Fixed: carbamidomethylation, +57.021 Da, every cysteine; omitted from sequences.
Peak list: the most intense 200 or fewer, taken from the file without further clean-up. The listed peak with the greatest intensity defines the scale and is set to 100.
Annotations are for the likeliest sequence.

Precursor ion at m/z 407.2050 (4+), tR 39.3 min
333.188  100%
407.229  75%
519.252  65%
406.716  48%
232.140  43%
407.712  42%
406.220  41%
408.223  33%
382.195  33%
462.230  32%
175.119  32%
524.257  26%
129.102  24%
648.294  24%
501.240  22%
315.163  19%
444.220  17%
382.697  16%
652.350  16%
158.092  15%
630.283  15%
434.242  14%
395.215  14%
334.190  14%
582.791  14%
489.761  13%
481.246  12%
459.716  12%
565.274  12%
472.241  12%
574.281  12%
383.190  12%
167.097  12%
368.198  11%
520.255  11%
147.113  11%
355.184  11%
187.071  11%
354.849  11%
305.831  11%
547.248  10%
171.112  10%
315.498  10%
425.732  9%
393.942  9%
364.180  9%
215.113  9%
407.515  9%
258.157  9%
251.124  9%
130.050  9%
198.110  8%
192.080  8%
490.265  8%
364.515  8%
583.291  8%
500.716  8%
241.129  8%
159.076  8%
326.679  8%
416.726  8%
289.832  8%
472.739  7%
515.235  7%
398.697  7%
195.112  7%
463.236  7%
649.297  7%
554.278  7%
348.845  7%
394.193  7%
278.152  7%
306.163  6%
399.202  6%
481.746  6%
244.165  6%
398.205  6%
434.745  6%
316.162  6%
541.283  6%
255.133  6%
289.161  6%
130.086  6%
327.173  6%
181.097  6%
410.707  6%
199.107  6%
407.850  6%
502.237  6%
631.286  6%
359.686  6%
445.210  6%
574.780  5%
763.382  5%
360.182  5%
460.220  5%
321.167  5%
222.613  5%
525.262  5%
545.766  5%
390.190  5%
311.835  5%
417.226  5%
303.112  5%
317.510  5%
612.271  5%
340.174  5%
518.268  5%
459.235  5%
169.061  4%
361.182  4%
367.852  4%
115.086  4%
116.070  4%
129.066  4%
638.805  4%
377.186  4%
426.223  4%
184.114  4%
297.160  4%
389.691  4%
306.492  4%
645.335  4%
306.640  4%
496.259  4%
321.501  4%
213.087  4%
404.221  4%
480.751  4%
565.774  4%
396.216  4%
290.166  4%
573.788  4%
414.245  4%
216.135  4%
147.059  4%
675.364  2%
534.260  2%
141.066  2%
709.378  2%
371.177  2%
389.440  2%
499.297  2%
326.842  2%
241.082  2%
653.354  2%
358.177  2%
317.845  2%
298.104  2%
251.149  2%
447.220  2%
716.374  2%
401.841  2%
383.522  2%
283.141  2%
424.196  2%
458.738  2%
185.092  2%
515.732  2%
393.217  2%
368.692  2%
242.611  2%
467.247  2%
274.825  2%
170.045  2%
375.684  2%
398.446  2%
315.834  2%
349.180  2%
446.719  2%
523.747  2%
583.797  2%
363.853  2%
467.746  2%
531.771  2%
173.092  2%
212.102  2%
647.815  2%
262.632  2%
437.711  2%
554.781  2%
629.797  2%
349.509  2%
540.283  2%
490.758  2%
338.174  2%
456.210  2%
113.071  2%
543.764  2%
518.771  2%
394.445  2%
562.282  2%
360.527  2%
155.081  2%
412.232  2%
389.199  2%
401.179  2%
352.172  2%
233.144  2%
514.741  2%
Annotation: y1 (175.119); y2 (232.140); y3 (333.188); y3++ (167.097); y4 (462.230); y5 (519.252); y6 (648.294); b2 (258.157); b3 (395.215); b3++ (198.110); b4 (524.257); b4++ (262.632); b5 (652.350); b5++ (326.679); b7++ (425.732); b8++ (489.761); b8+++ (326.842); b9++ (554.278); b10++ (582.791); y1-NH3 (158.092); y2-NH3 (215.113); y3-NH3 (316.162); y4-H2O (444.220); y4-H2O++ (222.613); y5-H2O (501.240); y5-H2O++ (251.124); y6-H2O (630.283); b2-NH3 (241.129); b7-H2O++ (416.726); b8-H2O++ (480.751); b8-NH3++ (481.246); b9-NH3++ (545.766); b10-H2O++ (573.788); b10-NH3++ (574.281); b11-NH3++ (638.805); a4 (496.259); int TG-H2O (141.066); int TG (159.076); int EG-H2O (169.061); int PT-CO (171.112); int PT-H2O (181.097); int EG (187.071); int PT (199.107); int PTQE (456.210); y2 isotope (233.144); y3 isotope (334.190); b3 isotope (396.216); b7-H2O++ isotope (417.226); y4 isotope (463.236); b8-NH3++ isotope (481.746); b8++ isotope (490.265); y5 isotope (520.255); b4 isotope (525.262); b9++ isotope (554.781); b10-NH3++ isotope (574.780); b10++ isotope (583.291); b10++ 2nd isotope (583.797); y6-H2O isotope (631.286); y6 isotope (649.297); b5 isotope (653.354)
Top candidate: TRHEKPTQEGETGR
How sure: 0.99
Also possible: nothing close
Modified residues: none | Calculated monoisotopic mass: 1624.7917 Da | Precursor error: -0.5 ppm | Neutral mass: 1624.791 Da

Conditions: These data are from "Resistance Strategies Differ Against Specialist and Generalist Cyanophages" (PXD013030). Conditions of this sample: organism: Synechococcus; treatment: uninfected. The proteins had been digested by trypsin. Instrument used: Q Exactive. Fragmentation used: HCD.